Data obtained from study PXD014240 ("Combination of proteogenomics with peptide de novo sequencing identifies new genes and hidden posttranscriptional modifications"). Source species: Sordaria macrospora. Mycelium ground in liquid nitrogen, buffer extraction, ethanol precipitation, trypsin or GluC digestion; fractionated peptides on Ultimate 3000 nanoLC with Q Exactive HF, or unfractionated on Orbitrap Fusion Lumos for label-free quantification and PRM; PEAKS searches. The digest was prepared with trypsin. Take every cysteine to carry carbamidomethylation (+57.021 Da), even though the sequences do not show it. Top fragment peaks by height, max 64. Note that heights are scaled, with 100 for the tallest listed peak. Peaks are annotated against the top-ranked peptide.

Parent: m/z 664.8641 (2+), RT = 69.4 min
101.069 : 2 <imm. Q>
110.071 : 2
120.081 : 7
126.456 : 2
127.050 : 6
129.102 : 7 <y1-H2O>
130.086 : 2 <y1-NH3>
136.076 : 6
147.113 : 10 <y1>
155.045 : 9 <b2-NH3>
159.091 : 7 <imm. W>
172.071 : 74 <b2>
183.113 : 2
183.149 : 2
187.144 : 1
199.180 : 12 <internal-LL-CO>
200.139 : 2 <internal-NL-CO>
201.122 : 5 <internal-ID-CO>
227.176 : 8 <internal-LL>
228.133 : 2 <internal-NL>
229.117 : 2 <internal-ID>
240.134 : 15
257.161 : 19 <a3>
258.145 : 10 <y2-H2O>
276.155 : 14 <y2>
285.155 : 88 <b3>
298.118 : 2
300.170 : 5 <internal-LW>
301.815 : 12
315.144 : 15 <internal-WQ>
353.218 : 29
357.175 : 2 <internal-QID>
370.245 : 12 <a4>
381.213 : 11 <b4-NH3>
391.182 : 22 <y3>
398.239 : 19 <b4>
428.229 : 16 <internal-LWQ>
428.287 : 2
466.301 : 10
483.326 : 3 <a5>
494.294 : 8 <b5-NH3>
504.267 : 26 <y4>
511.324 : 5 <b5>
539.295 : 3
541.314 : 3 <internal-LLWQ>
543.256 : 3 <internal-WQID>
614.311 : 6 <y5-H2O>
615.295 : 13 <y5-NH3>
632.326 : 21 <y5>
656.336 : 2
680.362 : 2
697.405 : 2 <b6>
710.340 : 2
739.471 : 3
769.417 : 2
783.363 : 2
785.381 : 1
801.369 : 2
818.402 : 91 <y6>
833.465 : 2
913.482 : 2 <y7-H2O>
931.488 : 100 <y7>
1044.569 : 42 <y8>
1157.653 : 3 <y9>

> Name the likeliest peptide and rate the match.
GNLLLWQIDEK
Estimated confidence: 0.99
Competing matches: none

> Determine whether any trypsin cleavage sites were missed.
The peptide contains none.

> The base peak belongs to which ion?
Ion: y7. m/z: 931.488. Corresponds to the last 7 residues (LWQIDEK), charge 1+.

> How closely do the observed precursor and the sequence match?
The m/z calculates to 664.8641, so the error is 0.0 ppm.

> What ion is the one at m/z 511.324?
m/z 511.324 is identified as b5, representing the first 5 residues (GNLLL), charge 1+.